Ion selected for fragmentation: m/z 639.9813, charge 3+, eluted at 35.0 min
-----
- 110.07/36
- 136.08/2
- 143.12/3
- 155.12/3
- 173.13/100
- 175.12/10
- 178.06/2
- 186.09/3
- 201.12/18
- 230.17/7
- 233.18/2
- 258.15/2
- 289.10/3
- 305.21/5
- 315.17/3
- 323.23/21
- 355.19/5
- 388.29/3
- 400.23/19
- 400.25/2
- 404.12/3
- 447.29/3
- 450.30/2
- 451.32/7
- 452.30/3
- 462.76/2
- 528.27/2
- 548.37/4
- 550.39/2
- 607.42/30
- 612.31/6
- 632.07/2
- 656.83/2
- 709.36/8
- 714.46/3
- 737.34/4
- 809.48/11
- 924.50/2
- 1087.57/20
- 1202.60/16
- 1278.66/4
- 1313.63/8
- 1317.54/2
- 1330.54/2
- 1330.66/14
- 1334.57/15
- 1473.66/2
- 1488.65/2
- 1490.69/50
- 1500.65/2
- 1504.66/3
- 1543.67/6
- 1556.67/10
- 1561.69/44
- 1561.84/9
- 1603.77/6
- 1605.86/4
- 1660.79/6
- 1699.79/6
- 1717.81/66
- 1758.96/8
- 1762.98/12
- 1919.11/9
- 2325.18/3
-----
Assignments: 173.13 (a2) | 1717.81 (y12) | 1490.69 (y9) | 607.42 (y2) | 1087.57 (y6) | 201.12 (b2) | 1202.60 (y7) | 1330.66 (y8) | 809.48 (y4) | 175.12 (y1) | 1313.63 (y8-NH3) | 1699.79 (y12-H2O) | 1660.79 (y11) | 1603.77 (y10) | 305.21 (tag ion) | 737.34 (y9-NH3++) | 289.10 (int(C[Carbamidomethyl]Q)) | 315.17 (b4) | 404.12 (int(C[Carbamidomethyl]QD)) | 258.15 (b3) | 924.50 (y5) | 462.76 (y5++) | 1473.66 (y9-NH3) | 136.08 (imm(Y)) | 656.83 (y8-H2O++)
First choice: TVGGIC[Carbamidomethyl]QDYDSDK[TMTpro]R (high)
Formula: C73[13C]7H129N21[15N]2O29S; Theoretical neutral mass: 1916.9223 Da; Precursor mass error: -0.1 ppm; Intensity explained: 58%; Backbone bonds with an ion: 11 of 13; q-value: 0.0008; Protein: Copine-6 (Cpne6, A6KH05); Location: 343-356; Species: Rattus norvegicus; Observed mass: 1916.922 Da

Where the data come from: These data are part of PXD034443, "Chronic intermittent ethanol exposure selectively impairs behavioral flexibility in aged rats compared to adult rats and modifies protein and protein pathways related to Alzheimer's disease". Source species: Rattus norvegicus. Sample conditions: material: hippocampus; time: young adult (8 weeks old at start); tmt mix: ethanol gavage and water gavage rats; fraction: 10. Proteolysis was carried out with trypsin. Instrument used: Q Exactive HF.